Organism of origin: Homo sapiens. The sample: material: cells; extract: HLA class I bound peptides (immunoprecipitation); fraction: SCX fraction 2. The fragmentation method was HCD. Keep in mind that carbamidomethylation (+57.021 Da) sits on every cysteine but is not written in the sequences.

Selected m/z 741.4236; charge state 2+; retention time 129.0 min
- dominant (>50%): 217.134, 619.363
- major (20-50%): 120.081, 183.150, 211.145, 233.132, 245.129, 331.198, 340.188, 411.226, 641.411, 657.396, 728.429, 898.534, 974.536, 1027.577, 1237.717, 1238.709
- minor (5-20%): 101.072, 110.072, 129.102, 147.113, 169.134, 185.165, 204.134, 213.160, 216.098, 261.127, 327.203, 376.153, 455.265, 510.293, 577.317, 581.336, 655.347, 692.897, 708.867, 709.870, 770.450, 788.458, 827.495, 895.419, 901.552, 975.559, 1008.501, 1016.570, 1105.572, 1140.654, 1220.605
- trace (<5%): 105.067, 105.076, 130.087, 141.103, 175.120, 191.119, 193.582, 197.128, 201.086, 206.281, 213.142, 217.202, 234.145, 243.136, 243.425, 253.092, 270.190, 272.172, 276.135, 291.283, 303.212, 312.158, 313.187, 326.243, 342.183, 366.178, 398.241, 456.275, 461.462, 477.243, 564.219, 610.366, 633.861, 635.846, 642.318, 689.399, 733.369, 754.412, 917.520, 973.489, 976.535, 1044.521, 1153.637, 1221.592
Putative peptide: PFPLEAVAPTKPSK
Reliability: firm, 99%
Modifications: none; Elemental formula: C70H112N16O19; Calculated mass: 1480.8290 Da; Precursor mass error: +2.5 ppm; Protein match: Filamin-A (FLNA, P21333); Protein positions: 1056-1069; Order not fixed by the main ion series: P9-K11
Labelled peaks:
| m/z | ion |
|---|---|
| 120.081 | Imm-F |
| 129.102 | y1-H2O |
| 130.087 | y1-NH3 |
| 147.113 | y1 |
| 183.150 | internal-PL-CO |
| 201.086 | internal-EA |
| 211.145 | internal-PL |
| 217.134 | a2 |
| 234.145 | y2 |
| 243.136 | internal-LE |
| 245.129 | b2 |
| 313.187 | y3-H2O |
| 327.203 | internal-PTK |
| 331.198 | y3 |
| 340.188 | internal-PLE |
| 342.183 | b3 |
| 398.241 | internal-APTK |
| 411.226 | internal-PLEA |
| 455.265 | b4 |
| 510.293 | internal-PLEAV |
| 619.363 | y12++ |
| 655.347 | b6 |
| 657.396 | y6 |
| 692.897 | y13++ |
| 728.429 | y7 |
| 754.412 | b7 |
| 827.495 | y8 |
| 898.534 | y9 |
| 1027.577 | y10 |
| 1140.654 | y11 |
| 1237.717 | y12 |